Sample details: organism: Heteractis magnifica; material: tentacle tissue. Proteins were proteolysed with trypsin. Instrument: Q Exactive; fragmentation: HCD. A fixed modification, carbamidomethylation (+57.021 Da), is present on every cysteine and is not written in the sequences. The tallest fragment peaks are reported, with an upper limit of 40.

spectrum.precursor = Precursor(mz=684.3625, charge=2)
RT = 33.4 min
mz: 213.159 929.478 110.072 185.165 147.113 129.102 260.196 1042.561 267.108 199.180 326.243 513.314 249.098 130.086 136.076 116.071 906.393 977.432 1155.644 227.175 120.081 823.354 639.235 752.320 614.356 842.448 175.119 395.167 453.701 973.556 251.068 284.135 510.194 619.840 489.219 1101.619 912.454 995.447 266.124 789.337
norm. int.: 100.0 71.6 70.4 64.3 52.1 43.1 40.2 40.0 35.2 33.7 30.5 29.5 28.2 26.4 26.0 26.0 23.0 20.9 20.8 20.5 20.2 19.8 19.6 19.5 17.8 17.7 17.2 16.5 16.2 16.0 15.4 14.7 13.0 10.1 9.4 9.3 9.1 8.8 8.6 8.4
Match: [Acetyl]-SHQDELATAILK [near certain]
Molecular formula: C59H98N16O21; Calculated monoisotopic mass: 1366.7092 Da; Cleavages seen: 10 of 11; Observed mass: 1366.710 Da
Peak assignments: 110.072 (immonium H), 147.113 (y1), 129.102 (y1-H2O), 260.196 (y2), 267.108 (b2), 199.180 (IL-CO internal), 249.098 (b2-H2O), 130.086 (y1-NH3), 906.393 (b8-H2O), 977.432 (b9-H2O), 227.175 (IL internal), 823.354 (b7), 639.235 (b5), 752.320 (b6), 395.167 (b3), 453.701 (b8-H2O(2+)), 973.556 (y9), 510.194 (b4), 619.840 (y11(2+)), 489.219 (b9-H2O(2+)), 1101.619 (y10), 995.447 (b9), 266.124 (HQ internal)